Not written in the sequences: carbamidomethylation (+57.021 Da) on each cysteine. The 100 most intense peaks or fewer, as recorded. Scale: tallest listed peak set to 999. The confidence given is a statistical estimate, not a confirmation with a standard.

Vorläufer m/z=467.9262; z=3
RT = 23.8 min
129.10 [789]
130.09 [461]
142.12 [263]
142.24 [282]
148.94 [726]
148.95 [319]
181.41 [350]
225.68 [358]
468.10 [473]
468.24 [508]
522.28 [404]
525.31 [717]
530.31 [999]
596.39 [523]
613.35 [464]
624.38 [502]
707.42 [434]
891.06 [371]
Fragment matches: b10^2+ 522.28, b5 525.31, y5 530.31, a6 596.39, b6 624.38, b7-H2O 707.42
Rank 1: ARPLSVTM[+15.9949]GNAIR (fairly high, 90%)
Modified residues: oxidation on M8 | Formula: C58H104N20O18S | Theoretical neutral mass: 1400.7558 Da | Precursor error: +0.7 ppm | Intensity explained: 40% | Bond coverage: 4 of 12 | Source protein: Translation initiation factor eIF2B subunit delta (GCD2, P12754) | Position in protein: 333-345 | Observed mass: 1400.757 Da

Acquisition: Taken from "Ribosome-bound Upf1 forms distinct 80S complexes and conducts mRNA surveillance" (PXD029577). The sample is from Saccharomyces cerevisiae. The sample: method: Orbitrap Fusion Lumos, C-terminal FLAG tag dataset. Cleavage enzyme: trypsin.